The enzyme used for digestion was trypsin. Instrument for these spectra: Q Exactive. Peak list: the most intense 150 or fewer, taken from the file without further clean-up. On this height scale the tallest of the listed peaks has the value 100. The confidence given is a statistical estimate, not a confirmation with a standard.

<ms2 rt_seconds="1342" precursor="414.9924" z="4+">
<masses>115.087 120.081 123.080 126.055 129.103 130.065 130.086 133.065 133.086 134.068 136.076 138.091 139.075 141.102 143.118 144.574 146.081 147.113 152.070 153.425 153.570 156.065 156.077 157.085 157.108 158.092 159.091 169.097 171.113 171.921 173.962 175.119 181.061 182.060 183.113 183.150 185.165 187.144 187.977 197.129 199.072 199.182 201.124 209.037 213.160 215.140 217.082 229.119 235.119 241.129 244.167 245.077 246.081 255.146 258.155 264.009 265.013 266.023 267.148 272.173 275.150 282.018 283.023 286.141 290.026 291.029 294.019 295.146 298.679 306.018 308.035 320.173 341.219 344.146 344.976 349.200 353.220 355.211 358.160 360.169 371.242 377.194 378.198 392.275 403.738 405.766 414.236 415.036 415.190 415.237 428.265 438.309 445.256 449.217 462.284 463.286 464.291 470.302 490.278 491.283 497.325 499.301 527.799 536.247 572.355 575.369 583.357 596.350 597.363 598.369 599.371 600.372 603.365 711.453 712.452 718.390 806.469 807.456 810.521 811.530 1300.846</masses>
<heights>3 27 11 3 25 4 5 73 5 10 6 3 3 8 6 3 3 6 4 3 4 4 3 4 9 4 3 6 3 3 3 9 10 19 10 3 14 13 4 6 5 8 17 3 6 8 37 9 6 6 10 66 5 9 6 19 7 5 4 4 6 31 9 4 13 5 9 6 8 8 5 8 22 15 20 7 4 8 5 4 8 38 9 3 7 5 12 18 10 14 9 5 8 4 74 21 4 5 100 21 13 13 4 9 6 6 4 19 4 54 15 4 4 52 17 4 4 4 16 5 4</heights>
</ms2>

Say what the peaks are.
490.28 = b4, 462.28 = a4, 598.37 = y5, 711.45 = y6, 377.19 = b3, 129.10 = y1-H2O, 341.22 = y3, 491.28 = b4 13C, 463.29 = a4 13C, 712.45 = y6 13C, 810.52 = y7, 599.37 = y5 13C, 344.15 = int. DEV, 497.33 = y4, 244.17 = y2, 378.20 = b3 13C, 320.17 = b2, 371.24 = int. ITR, 355.21 = int. TRP, 349.20 = a3, 136.08 = imm Y, 147.11 = y1, 575.37 = a5, 358.16 = int. IDE, 405.77 = y7²⁺, 811.53 = y7 13C, 130.09 = y1-NH3, 600.37 = y5 13C2, 464.29 = a4 13C2, 527.80 = y9²⁺, 603.37 = b5, 718.39 = b6, 360.17 = b3-NH3, 171.11 = y3²⁺

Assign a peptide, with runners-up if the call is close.
RYGLIDEVITRPPK - 99%

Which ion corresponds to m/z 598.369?
The ion y5 gives the peak at m/z 598.369; it corresponds to the last 5 residues (TRPPK), charge 1+.

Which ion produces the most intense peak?
m/z 490.278 represents b4, namely the first 4 residues (RYGL), charge 1+.

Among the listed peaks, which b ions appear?
b2, b3, b4, b5 and b6.